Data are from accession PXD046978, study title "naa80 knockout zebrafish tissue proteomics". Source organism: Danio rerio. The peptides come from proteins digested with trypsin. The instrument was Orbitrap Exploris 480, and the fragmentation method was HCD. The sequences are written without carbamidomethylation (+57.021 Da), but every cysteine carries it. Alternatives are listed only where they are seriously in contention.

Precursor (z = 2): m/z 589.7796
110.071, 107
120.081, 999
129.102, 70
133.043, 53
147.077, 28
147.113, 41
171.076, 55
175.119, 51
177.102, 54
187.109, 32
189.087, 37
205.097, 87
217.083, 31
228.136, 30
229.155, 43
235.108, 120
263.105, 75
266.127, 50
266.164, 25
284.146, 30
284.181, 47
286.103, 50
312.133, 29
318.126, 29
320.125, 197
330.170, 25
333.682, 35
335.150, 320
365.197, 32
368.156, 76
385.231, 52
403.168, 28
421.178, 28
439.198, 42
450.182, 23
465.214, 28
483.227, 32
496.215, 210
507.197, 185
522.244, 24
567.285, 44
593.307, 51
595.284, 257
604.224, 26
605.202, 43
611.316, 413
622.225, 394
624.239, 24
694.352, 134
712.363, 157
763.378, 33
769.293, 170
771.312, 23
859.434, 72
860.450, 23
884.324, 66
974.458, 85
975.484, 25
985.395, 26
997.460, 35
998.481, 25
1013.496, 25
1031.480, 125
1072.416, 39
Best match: FGDFTPETHK (99%)
Chemical formula: C54H75N13O17; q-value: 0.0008; Source protein: Ezrin a (ezra, Q503E6); Protein positions: 134-143; Stretches of unproven order: P6-H9
Peak identities:
Imm-H: 110.071
Imm-F: 120.081
y1-H2O: 129.102
y1: 147.113
a2: 177.102
b2: 205.097
internal DF-CO: 235.108
internal DF: 263.105
y2-H2O: 266.164
b3: 320.125
internal ETH: 368.156
y5-H2O: 593.307
y5: 611.316
y6-H2O: 694.352
y6: 712.363
y7: 859.434
y8: 974.458
y9: 1031.480